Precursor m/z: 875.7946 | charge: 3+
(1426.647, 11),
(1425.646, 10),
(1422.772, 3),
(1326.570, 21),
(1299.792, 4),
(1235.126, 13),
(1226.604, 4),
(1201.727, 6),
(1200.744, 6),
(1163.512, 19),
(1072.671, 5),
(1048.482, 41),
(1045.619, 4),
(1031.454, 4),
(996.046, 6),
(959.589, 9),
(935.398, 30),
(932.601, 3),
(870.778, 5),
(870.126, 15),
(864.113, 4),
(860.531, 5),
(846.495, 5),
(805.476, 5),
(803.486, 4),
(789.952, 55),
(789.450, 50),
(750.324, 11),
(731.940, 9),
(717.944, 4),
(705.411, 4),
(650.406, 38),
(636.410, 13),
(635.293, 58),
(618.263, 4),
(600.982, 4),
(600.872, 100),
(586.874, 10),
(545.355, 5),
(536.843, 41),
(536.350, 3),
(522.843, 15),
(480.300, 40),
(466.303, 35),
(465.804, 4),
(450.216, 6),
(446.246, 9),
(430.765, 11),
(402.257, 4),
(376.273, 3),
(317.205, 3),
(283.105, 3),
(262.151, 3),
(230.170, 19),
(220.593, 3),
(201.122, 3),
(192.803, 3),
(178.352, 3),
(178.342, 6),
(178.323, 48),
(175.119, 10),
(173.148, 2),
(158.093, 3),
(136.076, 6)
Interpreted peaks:
y_1 175.119
y_2 262.151
y_4 450.216
y_6 635.293
y_7 750.324
y_9 935.398
y_10 1048.482
y_11 1163.512
y_12 1326.570
y_13 1425.646
b_1 317.205
b_2 446.246
b_3²⁺ 402.257
b_4 860.531
b_4²⁺ 430.765
b_5 959.589
b_5²⁺ 480.300
b_6 1072.671
b_6²⁺ 536.843
b_7 1200.744
b_7²⁺ 600.872
b_8 1299.792
b_8²⁺ 650.406
b_9²⁺ 731.940
b_10²⁺ 789.450
b_14²⁺ 996.046
y_1-NH3 158.093
y_6-NH3 618.263
y_10-NH3 1031.454
parent-NH3³⁺ 870.126
immonium Y 136.076
tag ion 230.170
b_10²⁺ iso1 789.952
y_13 iso1 1426.647
Sequences that fit:
1. (tmt)-SEK(tmt)GVIQVYDLGQDGQGMSR, near certain
PTMs: a TMT 6/10/11-plex tag on the N-terminus and a TMT 6/10/11-plex tag on K3
Share of listed intensity explained: 75%
Bonds covered: 16 of 19
Observed mass: 2624.362 Da

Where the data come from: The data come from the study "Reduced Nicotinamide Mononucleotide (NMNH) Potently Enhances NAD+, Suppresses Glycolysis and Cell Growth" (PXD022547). Biological source: Homo sapiens. Digested with trypsin. The fragmentation method was HCD, and the measurements were made on Orbitrap Fusion Lumos.